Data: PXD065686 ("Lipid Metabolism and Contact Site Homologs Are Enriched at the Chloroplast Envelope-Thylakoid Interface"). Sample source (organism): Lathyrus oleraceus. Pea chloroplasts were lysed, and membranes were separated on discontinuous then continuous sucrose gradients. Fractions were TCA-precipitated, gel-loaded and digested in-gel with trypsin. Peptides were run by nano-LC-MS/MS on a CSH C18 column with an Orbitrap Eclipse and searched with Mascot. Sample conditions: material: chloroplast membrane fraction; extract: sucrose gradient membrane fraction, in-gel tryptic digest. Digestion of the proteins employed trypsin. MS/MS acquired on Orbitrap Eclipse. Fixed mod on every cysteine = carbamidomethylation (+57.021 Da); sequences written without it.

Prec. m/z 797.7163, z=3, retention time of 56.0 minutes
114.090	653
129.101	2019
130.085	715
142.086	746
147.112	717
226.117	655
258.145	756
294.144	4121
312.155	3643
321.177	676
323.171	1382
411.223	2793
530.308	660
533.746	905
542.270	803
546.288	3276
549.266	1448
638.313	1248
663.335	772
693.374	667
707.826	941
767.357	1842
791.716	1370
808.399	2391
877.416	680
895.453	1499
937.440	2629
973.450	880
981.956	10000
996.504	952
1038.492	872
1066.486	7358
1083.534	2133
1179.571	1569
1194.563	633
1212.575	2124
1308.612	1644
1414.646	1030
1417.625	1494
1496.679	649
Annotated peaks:
ion	m/z
y1-H2O	129.101
y1-NH3	130.085
y1	147.112
y2-H2O	258.145
b4	530.308
b8++	533.746
y9++	542.270
y5	638.313
y11++	663.335
b5	693.374
y6	767.357
precursor-H2O+++	791.716
b6	808.399
b14++	877.416
y7	895.453
b7	937.440
y8	996.504
a8	1038.492
b8	1066.486
y9	1083.534
b9	1179.571
y10-H2O	1194.563
y10	1212.575
b10	1308.612
b12	1496.679
Ranking: {"RPIYYDEEIESTKETFNEK": "99%"}
Modified residues: none | Theoretical neutral mass: 2390.1278 Da | Precursor mass error: -0.3 ppm | Bond coverage: 12 of 18 | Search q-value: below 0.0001 | Protein match: Uncharacterized protein (KIW84_040770, A0A9D5ANH0) | Residues: 99-117 | Species: Pisum sativum | Precursor neutral mass: 2390.127 Da | Order taken from the database: R1-Y4, T15-E18